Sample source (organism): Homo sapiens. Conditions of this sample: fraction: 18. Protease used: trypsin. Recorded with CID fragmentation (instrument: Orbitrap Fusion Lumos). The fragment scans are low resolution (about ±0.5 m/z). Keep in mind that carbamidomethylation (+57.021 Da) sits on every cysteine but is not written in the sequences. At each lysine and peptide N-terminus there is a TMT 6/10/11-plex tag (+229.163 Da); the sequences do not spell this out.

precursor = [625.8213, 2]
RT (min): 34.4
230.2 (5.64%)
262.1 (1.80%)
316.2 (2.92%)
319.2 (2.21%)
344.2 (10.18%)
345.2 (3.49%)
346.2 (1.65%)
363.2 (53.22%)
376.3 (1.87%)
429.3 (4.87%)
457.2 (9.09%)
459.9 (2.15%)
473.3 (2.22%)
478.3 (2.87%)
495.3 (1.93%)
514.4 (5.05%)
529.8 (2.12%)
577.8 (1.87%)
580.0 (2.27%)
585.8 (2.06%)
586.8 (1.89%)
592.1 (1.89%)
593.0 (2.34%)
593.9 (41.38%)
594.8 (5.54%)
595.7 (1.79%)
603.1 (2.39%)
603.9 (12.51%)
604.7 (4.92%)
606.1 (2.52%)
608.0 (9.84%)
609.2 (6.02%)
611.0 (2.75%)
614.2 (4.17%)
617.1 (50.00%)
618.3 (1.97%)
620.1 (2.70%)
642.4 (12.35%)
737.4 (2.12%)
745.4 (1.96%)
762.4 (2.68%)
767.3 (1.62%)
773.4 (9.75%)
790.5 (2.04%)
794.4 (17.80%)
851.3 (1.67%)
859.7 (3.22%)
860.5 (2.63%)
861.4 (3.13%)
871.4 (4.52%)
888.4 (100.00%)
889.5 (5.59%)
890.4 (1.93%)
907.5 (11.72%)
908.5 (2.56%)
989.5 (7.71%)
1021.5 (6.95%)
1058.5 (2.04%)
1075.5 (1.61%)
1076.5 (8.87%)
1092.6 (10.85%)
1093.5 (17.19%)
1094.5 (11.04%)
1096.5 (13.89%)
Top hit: NLGQMDTSR (confidence 0.99)
Chemical formula: C47[13C]4H88N15[15N]O18S
Calculated mass: 1249.6288 Da
Precursor error: -0.6 ppm
Bonds covered: 8 of 8
Protein match: Transcriptional-regulating factor 1 (TRERF1, Q96PN7)
Location: 73-81
Taxon: Homo sapiens
Observed mass: 1249.628 Da
Residues the ladder does not order: none
Interpreted peaks:
316.2 → a1
344.2 → b1
363.2 → y3
429.3 → a2
457.2 → b2
478.3 → y4
514.4 → b3
617.1 → precursor-18^2+
642.4 → b4
737.4 → y6
773.4 → b5
794.4 → y7
871.4 → b6-17
888.4 → b6
907.5 → y8
908.5 → y8 isotope
989.5 → b7
1058.5 → b8-18
1076.5 → b8